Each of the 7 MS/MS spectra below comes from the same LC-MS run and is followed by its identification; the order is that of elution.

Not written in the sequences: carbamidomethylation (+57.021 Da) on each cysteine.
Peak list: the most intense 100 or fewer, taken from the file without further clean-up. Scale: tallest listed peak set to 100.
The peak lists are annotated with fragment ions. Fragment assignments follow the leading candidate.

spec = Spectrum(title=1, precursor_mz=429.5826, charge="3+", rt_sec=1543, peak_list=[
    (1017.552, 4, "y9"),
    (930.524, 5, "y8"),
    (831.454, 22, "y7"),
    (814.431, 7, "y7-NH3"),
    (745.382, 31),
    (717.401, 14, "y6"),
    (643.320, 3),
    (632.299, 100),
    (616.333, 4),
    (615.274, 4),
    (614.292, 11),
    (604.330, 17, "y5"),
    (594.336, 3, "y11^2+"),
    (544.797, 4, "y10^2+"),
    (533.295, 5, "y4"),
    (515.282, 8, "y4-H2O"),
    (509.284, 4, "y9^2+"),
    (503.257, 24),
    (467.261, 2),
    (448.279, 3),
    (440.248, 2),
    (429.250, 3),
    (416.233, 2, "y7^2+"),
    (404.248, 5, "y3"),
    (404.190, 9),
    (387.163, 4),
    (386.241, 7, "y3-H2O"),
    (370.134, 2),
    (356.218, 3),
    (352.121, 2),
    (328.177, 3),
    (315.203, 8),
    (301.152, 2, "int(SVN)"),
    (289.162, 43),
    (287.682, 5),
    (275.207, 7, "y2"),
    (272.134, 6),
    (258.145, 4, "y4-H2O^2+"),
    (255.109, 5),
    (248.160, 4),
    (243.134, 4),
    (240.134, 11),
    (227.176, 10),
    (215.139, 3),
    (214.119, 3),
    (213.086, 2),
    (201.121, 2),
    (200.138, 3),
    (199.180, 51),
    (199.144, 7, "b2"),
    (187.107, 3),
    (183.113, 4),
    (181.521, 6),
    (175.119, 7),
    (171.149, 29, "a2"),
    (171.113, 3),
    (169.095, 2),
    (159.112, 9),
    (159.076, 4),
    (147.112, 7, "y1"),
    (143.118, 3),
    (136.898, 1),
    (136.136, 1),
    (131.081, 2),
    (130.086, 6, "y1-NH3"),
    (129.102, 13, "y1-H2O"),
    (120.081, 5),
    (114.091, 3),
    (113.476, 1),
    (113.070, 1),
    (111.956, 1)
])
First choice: VVASVNLAEEKK
Probability correct: 99%
Another precursor seems to contribute: LLEVDNR [z=2] - 175.119 (y1) | 227.176 (b2) | 289.162 (y2) | 356.218 (b3) | 404.190 (y3) | 503.257 (y4) | 632.299 (y5) | 745.382 (y6)

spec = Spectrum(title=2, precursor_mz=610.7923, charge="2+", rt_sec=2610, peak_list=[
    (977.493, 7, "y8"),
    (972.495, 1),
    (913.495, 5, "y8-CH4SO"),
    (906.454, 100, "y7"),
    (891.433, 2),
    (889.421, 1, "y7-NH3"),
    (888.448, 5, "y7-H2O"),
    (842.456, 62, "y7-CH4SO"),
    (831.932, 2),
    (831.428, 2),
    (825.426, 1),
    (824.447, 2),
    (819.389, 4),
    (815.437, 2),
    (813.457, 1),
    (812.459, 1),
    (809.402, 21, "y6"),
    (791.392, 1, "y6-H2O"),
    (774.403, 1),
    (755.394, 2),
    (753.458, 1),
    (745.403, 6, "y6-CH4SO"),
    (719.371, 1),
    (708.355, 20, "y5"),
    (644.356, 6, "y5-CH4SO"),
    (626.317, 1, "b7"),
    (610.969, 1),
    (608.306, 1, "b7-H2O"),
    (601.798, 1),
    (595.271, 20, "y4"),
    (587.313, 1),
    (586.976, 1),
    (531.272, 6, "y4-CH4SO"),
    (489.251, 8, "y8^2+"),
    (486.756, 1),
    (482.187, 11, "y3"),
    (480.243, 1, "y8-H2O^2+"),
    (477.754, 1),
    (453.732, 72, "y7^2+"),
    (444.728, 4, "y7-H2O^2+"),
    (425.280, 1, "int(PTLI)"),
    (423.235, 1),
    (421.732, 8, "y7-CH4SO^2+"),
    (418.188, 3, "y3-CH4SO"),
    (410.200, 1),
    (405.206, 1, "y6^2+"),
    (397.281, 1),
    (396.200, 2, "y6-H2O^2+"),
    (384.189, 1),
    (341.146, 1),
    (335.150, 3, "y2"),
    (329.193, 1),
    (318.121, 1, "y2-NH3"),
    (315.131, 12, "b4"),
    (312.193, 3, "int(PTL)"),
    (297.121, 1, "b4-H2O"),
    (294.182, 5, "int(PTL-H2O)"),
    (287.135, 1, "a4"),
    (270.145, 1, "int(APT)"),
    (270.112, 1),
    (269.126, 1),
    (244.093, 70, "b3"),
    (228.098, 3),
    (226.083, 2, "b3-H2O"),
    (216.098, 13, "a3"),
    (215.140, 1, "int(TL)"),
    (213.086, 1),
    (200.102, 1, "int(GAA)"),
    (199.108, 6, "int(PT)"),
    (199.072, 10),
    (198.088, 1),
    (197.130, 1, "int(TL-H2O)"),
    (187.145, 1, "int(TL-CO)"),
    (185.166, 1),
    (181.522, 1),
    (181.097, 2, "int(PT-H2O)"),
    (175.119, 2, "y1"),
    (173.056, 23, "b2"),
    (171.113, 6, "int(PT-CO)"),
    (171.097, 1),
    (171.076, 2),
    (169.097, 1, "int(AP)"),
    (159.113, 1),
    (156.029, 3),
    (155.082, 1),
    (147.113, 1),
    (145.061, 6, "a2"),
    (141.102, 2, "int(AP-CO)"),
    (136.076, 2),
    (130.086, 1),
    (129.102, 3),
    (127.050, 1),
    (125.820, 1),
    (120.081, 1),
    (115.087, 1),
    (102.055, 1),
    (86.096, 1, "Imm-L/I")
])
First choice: DGAAPTLIM[Oxidation]CR
Probability correct: 99%

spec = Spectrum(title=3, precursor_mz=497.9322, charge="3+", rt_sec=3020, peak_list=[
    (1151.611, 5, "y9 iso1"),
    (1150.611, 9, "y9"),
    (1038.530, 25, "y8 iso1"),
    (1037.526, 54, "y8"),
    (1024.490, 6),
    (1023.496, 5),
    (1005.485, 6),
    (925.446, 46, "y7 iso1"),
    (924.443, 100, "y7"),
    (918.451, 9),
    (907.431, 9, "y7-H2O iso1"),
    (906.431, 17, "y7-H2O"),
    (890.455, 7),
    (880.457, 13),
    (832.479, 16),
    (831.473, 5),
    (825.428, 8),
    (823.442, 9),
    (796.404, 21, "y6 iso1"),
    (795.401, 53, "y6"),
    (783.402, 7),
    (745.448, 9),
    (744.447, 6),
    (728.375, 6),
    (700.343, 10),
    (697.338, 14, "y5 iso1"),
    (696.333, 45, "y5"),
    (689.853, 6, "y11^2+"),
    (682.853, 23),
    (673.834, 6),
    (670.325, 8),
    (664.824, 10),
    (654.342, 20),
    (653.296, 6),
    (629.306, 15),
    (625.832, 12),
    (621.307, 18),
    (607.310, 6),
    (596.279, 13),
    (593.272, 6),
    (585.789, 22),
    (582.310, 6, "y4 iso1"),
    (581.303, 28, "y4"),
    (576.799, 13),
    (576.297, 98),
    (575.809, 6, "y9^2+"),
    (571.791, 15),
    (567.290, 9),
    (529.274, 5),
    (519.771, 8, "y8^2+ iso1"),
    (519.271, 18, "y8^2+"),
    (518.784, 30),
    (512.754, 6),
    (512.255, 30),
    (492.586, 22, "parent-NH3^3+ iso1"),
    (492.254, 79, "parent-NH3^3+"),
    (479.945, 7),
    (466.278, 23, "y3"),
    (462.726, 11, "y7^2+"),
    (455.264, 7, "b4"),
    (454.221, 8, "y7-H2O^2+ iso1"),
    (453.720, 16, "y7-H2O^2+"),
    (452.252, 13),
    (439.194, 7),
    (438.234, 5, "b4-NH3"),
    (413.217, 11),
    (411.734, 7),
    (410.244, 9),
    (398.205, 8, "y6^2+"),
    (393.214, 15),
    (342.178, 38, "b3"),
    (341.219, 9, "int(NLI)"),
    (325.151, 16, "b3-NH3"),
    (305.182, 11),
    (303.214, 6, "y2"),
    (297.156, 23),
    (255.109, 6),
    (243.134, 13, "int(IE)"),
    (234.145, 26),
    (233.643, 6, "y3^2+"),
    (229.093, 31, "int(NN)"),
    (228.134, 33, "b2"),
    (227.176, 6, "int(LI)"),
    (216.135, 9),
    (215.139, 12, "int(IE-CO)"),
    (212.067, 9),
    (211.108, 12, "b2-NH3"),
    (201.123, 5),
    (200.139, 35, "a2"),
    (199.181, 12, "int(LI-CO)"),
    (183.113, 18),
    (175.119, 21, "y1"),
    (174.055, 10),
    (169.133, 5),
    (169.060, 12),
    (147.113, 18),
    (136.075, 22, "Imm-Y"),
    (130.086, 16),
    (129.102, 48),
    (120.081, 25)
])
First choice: INNLIEVDDYKR
Probability correct: 99%

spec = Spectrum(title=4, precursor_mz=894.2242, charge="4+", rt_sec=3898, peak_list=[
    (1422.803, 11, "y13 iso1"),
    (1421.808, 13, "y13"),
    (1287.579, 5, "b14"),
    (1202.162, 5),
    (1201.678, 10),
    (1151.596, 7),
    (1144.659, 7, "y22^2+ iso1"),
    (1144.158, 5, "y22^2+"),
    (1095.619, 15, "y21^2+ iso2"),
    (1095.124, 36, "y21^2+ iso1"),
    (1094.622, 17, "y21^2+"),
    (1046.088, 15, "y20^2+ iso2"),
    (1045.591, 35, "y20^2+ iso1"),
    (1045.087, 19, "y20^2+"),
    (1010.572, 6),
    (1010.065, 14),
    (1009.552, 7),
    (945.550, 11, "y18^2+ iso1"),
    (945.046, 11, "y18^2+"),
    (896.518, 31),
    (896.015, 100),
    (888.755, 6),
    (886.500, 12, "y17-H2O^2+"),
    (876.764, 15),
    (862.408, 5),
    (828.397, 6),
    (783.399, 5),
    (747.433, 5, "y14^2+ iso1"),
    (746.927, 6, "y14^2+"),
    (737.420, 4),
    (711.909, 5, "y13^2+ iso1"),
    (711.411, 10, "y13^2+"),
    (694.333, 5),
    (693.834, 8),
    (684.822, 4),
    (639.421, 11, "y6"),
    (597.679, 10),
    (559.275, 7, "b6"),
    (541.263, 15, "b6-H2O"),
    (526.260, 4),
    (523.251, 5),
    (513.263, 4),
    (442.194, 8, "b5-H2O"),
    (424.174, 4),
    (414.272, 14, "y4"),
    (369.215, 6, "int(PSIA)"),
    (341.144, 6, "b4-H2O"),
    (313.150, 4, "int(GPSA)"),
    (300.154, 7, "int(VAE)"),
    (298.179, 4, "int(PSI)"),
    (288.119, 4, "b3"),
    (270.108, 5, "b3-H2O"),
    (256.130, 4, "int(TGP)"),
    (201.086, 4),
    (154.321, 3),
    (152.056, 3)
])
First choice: ADTATVSNTGPSANVVAEVPSIAPQKETAQPKPVAK
Probability correct: 90%

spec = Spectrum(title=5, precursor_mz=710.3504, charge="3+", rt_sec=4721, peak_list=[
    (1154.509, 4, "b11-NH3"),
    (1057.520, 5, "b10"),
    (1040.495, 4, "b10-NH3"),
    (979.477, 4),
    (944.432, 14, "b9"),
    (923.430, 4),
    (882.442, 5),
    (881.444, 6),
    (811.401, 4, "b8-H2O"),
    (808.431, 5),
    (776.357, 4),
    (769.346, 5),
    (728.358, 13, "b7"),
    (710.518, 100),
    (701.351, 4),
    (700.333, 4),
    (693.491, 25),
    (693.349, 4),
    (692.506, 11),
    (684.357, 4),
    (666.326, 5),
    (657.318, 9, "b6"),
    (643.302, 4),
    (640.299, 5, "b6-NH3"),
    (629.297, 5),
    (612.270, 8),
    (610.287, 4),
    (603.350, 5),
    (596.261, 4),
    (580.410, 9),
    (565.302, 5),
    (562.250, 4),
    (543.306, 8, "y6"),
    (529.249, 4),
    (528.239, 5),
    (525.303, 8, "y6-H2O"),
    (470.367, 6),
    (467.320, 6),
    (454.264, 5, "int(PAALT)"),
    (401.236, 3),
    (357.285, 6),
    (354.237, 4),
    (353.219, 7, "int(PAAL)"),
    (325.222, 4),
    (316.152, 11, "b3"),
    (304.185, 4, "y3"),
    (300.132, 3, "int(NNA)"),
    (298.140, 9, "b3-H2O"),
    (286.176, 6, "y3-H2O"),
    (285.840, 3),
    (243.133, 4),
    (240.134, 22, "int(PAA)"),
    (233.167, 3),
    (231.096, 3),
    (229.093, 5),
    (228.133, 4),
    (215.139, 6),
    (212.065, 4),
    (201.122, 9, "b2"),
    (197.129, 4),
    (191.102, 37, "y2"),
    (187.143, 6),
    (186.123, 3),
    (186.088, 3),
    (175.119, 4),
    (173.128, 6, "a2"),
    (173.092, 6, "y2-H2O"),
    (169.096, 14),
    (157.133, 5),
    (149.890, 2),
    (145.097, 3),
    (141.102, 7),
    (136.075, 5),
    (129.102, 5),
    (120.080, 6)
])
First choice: VTDLNNATDLNNATEPAALTA
Probability correct: 90%

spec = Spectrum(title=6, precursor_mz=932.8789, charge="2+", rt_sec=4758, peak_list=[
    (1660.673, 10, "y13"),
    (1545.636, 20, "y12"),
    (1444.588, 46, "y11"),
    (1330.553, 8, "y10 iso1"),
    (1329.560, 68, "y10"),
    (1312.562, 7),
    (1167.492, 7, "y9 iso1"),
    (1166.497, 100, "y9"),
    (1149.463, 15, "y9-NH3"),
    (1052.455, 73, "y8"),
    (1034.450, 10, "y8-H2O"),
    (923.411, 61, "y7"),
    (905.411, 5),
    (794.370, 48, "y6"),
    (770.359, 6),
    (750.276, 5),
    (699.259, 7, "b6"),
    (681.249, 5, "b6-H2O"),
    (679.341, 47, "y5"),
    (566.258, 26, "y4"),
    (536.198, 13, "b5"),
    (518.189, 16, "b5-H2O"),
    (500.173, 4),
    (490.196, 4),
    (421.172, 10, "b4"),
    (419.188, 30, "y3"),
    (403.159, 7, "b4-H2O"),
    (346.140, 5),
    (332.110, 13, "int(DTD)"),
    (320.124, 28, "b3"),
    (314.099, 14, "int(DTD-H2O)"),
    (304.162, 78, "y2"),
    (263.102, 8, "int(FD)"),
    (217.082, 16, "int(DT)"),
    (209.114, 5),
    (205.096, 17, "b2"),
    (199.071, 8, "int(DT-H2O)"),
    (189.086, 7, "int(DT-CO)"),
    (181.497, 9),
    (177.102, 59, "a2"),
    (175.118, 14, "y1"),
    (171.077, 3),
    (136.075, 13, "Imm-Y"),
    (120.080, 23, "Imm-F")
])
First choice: GFDTDYNEEDLFDER
Probability correct: 99%

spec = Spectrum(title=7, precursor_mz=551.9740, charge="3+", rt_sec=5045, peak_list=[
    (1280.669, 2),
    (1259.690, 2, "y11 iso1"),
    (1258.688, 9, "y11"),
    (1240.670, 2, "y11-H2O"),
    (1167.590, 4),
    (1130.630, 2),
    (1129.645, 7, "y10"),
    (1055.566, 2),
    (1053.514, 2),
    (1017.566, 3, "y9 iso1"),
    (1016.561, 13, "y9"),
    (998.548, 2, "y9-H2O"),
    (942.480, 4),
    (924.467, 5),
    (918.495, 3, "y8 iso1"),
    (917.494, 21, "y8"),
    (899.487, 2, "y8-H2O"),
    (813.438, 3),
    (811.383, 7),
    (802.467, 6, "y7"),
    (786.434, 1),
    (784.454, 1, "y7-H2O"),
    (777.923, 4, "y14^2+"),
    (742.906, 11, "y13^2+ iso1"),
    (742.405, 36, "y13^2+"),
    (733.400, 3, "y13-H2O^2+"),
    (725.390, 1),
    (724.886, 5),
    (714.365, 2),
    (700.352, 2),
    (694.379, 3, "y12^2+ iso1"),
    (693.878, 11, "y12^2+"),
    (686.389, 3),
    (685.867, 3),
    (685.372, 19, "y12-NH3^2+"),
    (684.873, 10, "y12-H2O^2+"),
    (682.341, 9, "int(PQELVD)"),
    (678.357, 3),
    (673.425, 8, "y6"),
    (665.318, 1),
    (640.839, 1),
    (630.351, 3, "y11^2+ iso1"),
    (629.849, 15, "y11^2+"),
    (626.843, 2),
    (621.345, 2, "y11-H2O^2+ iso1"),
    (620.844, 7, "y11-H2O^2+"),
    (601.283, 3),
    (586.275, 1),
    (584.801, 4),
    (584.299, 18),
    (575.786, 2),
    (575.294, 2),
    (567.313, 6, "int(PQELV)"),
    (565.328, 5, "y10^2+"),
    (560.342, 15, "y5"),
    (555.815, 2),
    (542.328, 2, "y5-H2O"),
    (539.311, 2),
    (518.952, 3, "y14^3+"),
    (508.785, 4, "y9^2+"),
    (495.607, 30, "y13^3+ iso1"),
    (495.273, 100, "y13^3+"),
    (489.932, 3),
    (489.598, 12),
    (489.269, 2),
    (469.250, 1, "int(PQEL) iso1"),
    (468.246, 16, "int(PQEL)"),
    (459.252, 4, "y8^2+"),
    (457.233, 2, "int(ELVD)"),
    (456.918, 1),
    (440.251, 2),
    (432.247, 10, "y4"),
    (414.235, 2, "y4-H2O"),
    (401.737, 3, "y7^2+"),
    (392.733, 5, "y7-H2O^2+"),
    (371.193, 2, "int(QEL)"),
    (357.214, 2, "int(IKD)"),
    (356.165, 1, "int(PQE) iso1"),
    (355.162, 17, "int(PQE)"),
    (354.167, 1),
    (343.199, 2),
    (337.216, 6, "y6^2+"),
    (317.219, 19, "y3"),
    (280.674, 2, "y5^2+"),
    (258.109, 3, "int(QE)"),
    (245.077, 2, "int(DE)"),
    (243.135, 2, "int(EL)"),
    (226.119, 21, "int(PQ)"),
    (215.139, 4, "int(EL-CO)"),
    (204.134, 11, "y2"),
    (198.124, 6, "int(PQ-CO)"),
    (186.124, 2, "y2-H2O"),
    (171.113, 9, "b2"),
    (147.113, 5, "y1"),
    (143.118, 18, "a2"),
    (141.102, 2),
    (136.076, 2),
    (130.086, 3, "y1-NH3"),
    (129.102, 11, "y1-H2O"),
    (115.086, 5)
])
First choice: VAPQELVDEIKDIGK
Probability correct: 99%

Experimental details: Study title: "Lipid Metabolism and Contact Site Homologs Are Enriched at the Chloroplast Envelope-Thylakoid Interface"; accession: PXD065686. Biological source: Lathyrus oleraceus. Recorded for this sample: material: chloroplast membrane fraction; extract: sucrose gradient membrane fraction, in-gel tryptic digest. Digestion was done with trypsin. Tandem mass spectra were obtained on Orbitrap Eclipse.